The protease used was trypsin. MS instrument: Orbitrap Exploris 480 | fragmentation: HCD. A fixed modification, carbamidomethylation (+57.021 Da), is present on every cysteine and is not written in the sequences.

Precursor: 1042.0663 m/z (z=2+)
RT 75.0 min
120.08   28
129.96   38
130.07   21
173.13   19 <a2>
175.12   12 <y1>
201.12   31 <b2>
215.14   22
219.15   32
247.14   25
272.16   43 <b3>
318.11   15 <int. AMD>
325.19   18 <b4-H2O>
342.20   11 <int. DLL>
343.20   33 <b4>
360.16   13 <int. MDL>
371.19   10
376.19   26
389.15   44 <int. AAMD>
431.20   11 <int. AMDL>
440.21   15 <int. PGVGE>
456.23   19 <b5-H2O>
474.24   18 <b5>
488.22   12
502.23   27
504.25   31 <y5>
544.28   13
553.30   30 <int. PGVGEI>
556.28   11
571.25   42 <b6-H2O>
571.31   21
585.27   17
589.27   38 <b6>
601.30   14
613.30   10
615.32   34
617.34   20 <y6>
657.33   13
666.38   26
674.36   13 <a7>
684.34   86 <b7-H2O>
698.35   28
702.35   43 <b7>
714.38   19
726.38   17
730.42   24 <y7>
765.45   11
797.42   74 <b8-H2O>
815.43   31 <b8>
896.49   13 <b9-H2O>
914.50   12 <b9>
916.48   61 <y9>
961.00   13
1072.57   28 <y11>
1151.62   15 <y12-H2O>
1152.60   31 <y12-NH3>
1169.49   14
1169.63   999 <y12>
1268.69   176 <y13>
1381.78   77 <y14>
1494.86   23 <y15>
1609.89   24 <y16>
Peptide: TVAAMDLLVPGVGEIIGGSQR
Assignment confidence: confident
PTMs: none; Elemental formula: C90H155N25O29S; Precursor mass error: +1.8 ppm; Share of listed intensity explained: 81%; Protein: Asparagine--tRNA ligase (asnS, A0A857DM13); Taxon: Dehalobacter restrictus